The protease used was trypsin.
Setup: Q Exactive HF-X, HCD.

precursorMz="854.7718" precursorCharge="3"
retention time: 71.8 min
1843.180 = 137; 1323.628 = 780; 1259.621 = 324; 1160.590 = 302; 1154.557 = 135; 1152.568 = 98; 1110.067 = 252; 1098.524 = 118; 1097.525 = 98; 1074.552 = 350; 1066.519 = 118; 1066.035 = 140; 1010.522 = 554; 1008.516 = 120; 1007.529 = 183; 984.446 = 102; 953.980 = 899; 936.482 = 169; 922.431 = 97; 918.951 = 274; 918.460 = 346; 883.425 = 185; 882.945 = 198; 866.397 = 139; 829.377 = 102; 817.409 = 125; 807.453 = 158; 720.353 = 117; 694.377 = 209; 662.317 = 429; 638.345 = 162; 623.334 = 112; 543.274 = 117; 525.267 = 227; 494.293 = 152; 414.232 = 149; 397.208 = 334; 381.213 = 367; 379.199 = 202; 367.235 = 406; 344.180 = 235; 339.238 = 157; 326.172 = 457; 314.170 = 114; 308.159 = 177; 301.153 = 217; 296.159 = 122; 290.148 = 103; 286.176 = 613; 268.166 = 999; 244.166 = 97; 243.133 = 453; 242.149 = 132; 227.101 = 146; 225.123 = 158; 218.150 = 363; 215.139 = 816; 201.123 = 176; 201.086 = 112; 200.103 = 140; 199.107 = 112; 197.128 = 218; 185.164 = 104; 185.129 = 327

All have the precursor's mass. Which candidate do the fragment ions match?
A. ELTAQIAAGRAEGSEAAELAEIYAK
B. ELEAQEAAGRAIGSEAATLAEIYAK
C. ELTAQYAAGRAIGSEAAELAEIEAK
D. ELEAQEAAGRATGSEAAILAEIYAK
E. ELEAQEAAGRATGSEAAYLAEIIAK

A, that is, ELTAQIAAGRAEGSEAAELAEIYAK. For the b and y ions, the match counts are 17 for A, 8 for B, 9 for C, 8 for D and 3 for E.

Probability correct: 0.99
Peak assignments: 185.129 is int(IA), 200.103 is int(AQ), 201.086 is int(AE), 201.123 is y2-NH3, 215.139 is a2, 218.150 is y2, 225.123 is b2-H2O, 242.149 is int(QI), 243.133 is b2, 268.166 is int(LTA-H2O), 286.176 is int(LTA), 296.159 is int(AEL-H2O), 301.153 is int(TAQ), 314.170 is int(AEL), 326.172 is b3-H2O, 344.180 is b3, 381.213 is y3, 397.208 is b4-H2O, 414.232 is int(LTAQ), 494.293 is y4, 525.267 is b5-H2O, 543.274 is b5, 623.334 is y5, 638.345 is b6-H2O, 694.377 is y6, 807.453 is y7, 882.945 is y17^2, 918.460 is y18^2, 953.980 is y19^2, 1007.529 is y9, 1010.522 is y20^2, 1066.035 is y21-NH3^2, 1074.552 is y21^2, 1110.067 is y22^2, 1160.590 is y23^2